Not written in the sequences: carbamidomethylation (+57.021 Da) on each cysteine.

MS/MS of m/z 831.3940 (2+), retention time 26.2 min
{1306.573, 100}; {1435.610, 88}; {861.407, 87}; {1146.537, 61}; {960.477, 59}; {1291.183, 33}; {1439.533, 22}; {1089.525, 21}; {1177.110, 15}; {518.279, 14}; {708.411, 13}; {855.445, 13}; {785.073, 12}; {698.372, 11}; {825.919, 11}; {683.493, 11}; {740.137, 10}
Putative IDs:
1) LLECGEVSQQDIDR [probable]
Modifications: only the fixed ones; Formula: C67H112N20O27S; Mass error: +0.5 ppm; Share of listed intensity explained: 72%; Bonds covered: 6 of 13; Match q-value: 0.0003; Observed mass: 1660.773 Da; Order not shown by the fragments: S8-R14
Explained peaks:
861.407 → y(7)
960.477 → y(8)
1089.525 → y(9)
1146.537 → y(10)
1306.573 → y(11)
1435.610 → y(12)

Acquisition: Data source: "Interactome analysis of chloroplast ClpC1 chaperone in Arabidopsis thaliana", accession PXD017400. This one is from Arabidopsis thaliana. The proteins had been digested by trypsin. MS instrument: Q Exactive.